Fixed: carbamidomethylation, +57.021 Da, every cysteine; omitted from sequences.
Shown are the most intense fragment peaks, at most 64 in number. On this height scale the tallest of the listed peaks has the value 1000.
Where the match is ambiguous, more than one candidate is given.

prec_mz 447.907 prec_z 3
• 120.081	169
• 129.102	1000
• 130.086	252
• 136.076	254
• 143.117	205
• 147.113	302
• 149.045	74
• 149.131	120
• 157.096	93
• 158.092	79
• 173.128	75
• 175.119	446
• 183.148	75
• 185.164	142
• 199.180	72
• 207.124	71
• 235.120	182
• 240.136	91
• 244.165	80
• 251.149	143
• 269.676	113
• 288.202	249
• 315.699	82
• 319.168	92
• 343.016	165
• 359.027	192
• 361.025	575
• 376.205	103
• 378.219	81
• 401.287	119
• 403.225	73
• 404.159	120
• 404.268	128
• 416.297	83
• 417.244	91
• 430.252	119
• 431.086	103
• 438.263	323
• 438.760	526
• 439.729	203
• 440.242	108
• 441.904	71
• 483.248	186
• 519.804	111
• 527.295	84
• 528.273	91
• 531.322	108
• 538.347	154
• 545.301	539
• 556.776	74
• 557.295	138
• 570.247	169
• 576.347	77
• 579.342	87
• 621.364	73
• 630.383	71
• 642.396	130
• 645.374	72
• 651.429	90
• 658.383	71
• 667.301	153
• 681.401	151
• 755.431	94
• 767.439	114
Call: QQKSDPIQEIR
Est. probability: 0.99
Modified residues: none
Formula: C56H96N18O20
Monoisotopic mass: 1340.7048 Da
Share of listed intensity explained: 21%
From protein: Endoplasmic reticulum resident protein 44 (ERP44, Q9BS26)
Species: Homo sapiens
Labelled peaks:
175.119,y1
288.202,y2
417.244,y3
545.301,y4
658.383,y5
755.431,y6
378.219,y6^2
158.092,y1-NH3
527.295,y4-H2O
528.273,y4-NH3
570.247,b5-NH3
667.301,b6-NH3
441.904,precursor-H2O^3

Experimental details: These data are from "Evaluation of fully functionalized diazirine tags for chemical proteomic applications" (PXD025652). The sample comes from Homo sapiens. Cleaved with trypsin. Measured on Orbitrap Fusion Lumos (HCD).